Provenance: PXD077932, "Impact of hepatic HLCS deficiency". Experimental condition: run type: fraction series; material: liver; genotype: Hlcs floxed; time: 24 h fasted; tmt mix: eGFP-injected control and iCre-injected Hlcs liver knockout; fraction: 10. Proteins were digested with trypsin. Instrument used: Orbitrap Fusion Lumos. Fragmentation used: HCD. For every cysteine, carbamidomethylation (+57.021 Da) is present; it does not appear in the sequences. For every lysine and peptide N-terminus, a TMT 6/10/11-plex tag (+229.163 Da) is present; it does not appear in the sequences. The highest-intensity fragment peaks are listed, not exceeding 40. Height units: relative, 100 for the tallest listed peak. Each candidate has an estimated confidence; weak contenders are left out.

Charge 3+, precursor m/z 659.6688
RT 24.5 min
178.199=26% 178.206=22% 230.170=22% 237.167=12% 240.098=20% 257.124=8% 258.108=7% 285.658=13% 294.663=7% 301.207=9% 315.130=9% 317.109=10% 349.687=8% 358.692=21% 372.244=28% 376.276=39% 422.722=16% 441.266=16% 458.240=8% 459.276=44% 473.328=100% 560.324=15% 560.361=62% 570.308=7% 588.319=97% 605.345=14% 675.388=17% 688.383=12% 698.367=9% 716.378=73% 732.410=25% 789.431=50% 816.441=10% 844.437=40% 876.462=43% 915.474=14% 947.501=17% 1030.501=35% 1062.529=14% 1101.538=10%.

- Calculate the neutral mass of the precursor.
  A neutral mass of 1975.985 Da follows from (m/z − 1.00728) × 3.

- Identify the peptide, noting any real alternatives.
  AASEQQADASGGDSPK
Est. probability: 0.99

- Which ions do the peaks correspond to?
  473.328: y2+
588.319: b4+
716.378: b5+
560.361: y3+
789.431: y6+
459.276: b3+
876.462: y7+
844.437: b6+
376.276: y1+
1030.501: b8+
372.244: b2+
732.410: y5+
230.170: intact tag
240.098: EQ-H2O internal
675.388: y4+
947.501: y8+
441.266: b3-H2O+
560.324: a4+
1062.529: y9+
915.474: b7+
237.167: y2++
688.383: a5+
317.109: SGGD internal
816.441: a6+
1101.538: b9+
301.207: b1+
315.130: QAD internal
698.367: b5-H2O+
257.124: QQ internal
570.308: b4-H2O+
258.108: EQ internal

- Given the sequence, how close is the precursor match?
  With a calculated m/z of 659.6690, the error comes to -0.3 ppm.

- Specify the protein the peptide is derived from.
  Forkhead box protein K1 (Foxk1, P42128), residues 272 to 287.

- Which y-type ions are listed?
  y1, y2, y3, y4, y5, y6, y7, y8 and y9.